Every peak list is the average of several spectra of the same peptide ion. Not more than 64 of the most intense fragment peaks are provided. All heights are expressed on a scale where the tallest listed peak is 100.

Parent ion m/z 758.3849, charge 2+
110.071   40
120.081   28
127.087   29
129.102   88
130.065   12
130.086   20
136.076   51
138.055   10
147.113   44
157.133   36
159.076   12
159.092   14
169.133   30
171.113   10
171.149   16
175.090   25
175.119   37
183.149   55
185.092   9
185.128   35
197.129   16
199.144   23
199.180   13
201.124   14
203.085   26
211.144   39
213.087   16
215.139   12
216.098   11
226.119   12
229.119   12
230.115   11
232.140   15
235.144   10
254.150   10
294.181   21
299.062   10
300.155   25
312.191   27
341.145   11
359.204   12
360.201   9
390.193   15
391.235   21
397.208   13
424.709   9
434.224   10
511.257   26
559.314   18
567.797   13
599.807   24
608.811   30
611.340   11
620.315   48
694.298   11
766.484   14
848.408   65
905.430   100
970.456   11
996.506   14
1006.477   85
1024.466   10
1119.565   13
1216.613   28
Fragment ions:
175.119: y1 +R
232.140: y2 +G
360.201: y3 +Q
620.315: y5 +PY
848.408: y7 +PM
424.709: y7++
905.430: y8 +G
1006.477: y9 +T
1119.565: y10 +L
1216.613: y11 +P
608.811: y11++
185.128: b2 +AL
300.155: b3 +D
397.208: b4 +P
611.340: b6 +LT
599.807: y11-H2O++
157.133: a2
159.076: int. TG
183.149: int. PL-CO
185.092: int. DP-CO
197.129: int. LT-H2O
201.124: int. LD-CO
211.144: int. PL
213.087: int. DP
215.139: int. LT
229.119: int. LD
294.181: int. PLT-H2O
312.191: int. PLT
136.076: imm Y
Assignment: ALDPLTGPMPYQGR (confident, 99%)
Chemical formula: C67H106N18O20S | Calculated monoisotopic mass: 1514.7551 Da | Organism: Escherichia coli

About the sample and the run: This sample is of Escherichia coli origin. Method used for fragmentation: HCD.